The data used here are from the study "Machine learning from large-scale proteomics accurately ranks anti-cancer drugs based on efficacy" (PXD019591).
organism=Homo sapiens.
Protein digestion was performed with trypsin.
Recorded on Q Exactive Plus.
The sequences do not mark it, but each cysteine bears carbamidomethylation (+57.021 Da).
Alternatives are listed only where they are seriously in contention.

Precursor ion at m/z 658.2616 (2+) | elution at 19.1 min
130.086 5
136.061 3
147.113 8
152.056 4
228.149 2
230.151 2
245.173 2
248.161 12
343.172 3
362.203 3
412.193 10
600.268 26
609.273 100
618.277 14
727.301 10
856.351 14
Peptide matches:
#1 RADS(+79.97)GEEENTK - almost certain
PTMs: phosphorylation on S4
From protein: Protein PBDC1 (PBDC1, Q9BVG4)
Location: 178-188
Precursor neutral mass: 1314.509 Da
Stretches of unproven order: R1-A2, S4-E8
Fragment matches:
  130.09 y1-17
  147.11 y1
  228.15 b2
  230.15 y2-18
  248.16 y2
  343.17 b3
  362.20 y3
  412.19 b4-98
  609.27 precursor-98(2+)
  727.30 b7-98
  856.35 b8-98